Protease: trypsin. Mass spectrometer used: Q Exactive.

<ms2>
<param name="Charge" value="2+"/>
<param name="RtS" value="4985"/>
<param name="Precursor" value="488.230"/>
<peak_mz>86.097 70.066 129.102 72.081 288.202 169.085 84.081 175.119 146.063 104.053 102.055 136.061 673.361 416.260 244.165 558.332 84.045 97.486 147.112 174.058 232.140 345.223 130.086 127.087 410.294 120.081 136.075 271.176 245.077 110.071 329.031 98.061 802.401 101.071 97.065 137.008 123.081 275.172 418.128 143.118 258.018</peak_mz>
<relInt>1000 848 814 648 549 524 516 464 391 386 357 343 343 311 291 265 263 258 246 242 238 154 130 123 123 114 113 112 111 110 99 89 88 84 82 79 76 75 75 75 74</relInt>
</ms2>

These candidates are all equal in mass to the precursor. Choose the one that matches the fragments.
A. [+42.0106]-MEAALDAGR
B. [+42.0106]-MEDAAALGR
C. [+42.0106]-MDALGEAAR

The peptide is [+42.0106]-MEDAAALGR (B). Counting the matched b and y ions gives 5 for A, 9 for B and 3 for C.

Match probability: 99%
Assignments: 175.119 [y1 +R] | 232.140 [y2 +G] | 345.223 [y3 +L] | 416.260 [y4 +A] | 558.332 [y6 +AA] | 673.361 [y7 +D] | 802.401 [y8 +E] | 174.058 [b1 +[+42.0106]-M] | 418.128 [b3 +ED] | 146.063 [a1] | 84.045 [immonium E-H2O] | 86.097 [immonium L/I] | 102.055 [immonium E] | 104.053 [immonium M]